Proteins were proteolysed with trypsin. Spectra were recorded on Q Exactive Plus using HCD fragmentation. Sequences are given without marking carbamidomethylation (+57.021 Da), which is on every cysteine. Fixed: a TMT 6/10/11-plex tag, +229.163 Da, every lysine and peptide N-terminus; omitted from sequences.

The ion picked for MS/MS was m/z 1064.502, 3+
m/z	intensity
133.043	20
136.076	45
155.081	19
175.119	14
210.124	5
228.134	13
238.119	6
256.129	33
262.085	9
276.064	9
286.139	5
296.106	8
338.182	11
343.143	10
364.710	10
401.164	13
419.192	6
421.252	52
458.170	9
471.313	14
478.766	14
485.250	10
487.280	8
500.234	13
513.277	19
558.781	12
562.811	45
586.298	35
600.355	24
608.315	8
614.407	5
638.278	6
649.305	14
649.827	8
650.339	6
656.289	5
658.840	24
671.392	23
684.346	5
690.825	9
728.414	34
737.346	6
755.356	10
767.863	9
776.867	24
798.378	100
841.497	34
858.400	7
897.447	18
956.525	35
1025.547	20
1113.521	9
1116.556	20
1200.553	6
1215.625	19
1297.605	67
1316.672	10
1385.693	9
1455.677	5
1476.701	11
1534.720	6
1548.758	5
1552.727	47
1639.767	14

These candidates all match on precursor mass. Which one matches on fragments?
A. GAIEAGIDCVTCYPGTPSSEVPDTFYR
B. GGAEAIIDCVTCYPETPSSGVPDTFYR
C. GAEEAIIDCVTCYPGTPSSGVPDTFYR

Choice A (GAIEAGIDCVTCYPGTPSSEVPDTFYR).

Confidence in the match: almost certain
Identified fragments: 133.043: C(cam) immonium, 136.076: Y immonium, 155.081: internal PG, 175.119: y1, 238.119: internal PGT-H2O, 256.129: internal PGT, 262.085: internal TC, 276.064: internal DC, 286.139: internal GID, 338.182: y2, 401.164: internal PSSE, 419.192: internal YPGT, 471.313: b3, 485.250: y3, 500.234: internal PSSEV, 586.298: y4, 600.355: b4, 649.305: y11 2+, 671.392: b5, 690.825: y12-H2O 2+, 728.414: b6, 767.863: y14-H2O 2+, 776.867: y14 2+, 798.378: y6, 841.497: b7, 858.400: y15 2+, 897.447: y7, 956.525: b8, 1113.521: y9, 1116.556: b9, 1200.553: y10, 1215.625: b10, 1297.605: y11, 1316.672: b11, 1455.677: y13, 1476.701: b12, 1534.720: y14-H2O, 1552.727: y14, 1639.767: b13